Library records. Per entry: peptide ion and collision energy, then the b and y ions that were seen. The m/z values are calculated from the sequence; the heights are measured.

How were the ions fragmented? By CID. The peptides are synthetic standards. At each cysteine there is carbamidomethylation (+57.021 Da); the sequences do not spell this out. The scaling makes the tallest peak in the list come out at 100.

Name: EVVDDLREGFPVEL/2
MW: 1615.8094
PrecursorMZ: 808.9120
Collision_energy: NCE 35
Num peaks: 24
261.145 3 y2
457.266 65 y4
530.295 1 y9 2+
558.241 2 b5
580.783 1 b10 2+
604.334 11 y5
629.309 7 b11 2+
661.356 4 y6
671.325 4 b6
678.843 8 b12 2+
694.856 6 y12 2+
743.365 46 b13 2+
744.391 11 y13 2+
790.398 8 y7
827.426 8 b7
946.499 6 y8
956.468 6 b8
1013.490 12 b9
1059.583 3 y9
1160.558 100 b10
1174.610 2 y10
1289.637 4 y11
1356.679 11 b12
1388.706 2 y12

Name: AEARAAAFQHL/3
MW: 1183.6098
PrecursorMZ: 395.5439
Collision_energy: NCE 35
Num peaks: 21
132.102 2 y1
201.087 13 b2
269.161 2 y2
272.124 8 b3
272.648 9 y4 2+
285.653 9 b6 2+
308.166 6 y5 2+
321.172 8 b7 2+
343.685 2 y6 2+
379.203 5 y7 2+
428.225 2 b4
457.254 4 y8 2+
458.735 2 b9 2+
492.772 100 y9 2+
499.262 3 b5
527.265 11 b10 2+
544.288 14 y4
557.294 17 y10 2+
570.299 6 b6
615.325 10 y5
641.337 5 b7

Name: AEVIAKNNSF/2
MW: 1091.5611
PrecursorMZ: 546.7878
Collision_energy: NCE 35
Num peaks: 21
166.086 12 y1
201.087 38 b2
253.118 21 y2
300.155 65 b3
367.161 3 y3
397.214 1 y7 2+
413.239 44 b4
420.732 6 b8 2+
446.748 49 y8 2+
464.248 75 b9 2+
481.204 9 y4
484.277 29 b5
511.269 66 y9 2+
609.299 41 y5
612.372 4 b6
680.336 100 y6
726.414 4 b7
793.420 76 y7
840.457 18 b8
892.489 41 y8
927.489 26 b9

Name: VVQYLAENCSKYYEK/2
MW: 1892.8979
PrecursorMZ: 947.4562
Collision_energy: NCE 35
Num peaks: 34
276.155 3 y2
327.203 13 b3
439.219 23 y3
489.223 1 y7 2+
490.266 16 b4
546.245 5 y8 2+
602.282 32 y4
603.350 19 b5
610.766 1 y9 2+
646.285 7 y10 2+
674.387 14 b6
702.827 9 y11 2+
728.350 5 b12 2+
730.377 10 y5
784.359 27 y12 2+
803.430 20 b7
817.409 16 y6
848.388 46 y13 2+
874.403 6 b14 2+
897.922 15 y14 2+
917.473 15 b8
977.440 16 y7
1077.503 13 b9
1091.483 49 y8
1164.535 6 b10
1220.525 54 y9
1291.562 100 y10
1292.630 54 b11
1404.646 35 y11
1455.694 42 b12
1567.710 29 y12
1618.757 31 b13
1695.768 4 y13
1747.800 22 b14

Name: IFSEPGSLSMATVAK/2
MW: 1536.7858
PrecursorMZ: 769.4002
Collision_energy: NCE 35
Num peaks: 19
261.160 6 b2
348.192 3 b3
418.266 1 y4
477.234 10 b4
489.303 1 y5
531.287 24 y11 2+
620.344 3 y6
631.309 1 b6
639.324 4 y13 2+
707.376 10 y7
712.858 6 y14 2+
718.341 3 b7
820.460 4 y8
831.425 4 b8
907.492 4 y9
964.513 4 y10
1061.566 100 y11
1190.609 4 y12
1277.641 21 y13